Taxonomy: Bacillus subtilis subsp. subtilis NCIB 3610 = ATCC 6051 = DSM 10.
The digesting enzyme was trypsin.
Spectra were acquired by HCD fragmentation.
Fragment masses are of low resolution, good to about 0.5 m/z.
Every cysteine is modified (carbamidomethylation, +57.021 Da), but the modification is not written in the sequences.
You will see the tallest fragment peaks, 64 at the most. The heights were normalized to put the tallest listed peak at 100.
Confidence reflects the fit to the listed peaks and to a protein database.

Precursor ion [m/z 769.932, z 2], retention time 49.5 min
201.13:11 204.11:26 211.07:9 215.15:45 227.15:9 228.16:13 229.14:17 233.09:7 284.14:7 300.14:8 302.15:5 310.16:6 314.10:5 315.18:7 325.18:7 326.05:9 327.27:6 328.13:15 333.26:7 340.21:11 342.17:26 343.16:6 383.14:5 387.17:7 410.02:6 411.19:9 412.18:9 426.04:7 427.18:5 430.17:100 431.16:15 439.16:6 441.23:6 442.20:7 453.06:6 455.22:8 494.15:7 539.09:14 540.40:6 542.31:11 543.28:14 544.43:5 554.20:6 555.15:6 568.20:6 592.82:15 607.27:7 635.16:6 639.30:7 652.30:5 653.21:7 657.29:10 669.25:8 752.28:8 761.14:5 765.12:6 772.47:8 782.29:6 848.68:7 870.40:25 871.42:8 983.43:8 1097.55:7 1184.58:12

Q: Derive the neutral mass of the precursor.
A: The m/z less the proton mass (1.00728), all multiplied by 2, is 1537.849 Da.

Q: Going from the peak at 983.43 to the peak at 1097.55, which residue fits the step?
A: The gap comes to 114.12. The residue that fits is asparagine (N), residue mass 114.04.

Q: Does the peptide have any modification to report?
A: No, there is none to report.

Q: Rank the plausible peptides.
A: TLLNNLVNNLPEGK (very strong, 99%)

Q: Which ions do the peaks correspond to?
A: 430.17 y4 | 215.15 b2 | 204.11 y2 | 870.40 y8 | 431.16 y4 isotope | 328.13 b3 | 543.28 y5 | 539.09 b5-NH3 | 657.29 y6 | 300.14 a3 | 871.42 y8 isotope | 983.43 y9 | 669.25 b6 | 1097.55 y10 | 639.30 y6-H2O | 442.20 b4 | 333.26 y3 | 315.18 y3-H2O | 310.16 b3-H2O | 652.30 b6-NH3 | 544.43 y5 isotope

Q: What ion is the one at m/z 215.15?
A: m/z 215.15 is assigned as b2, that is, the first 2 residues (TL), charge 1+.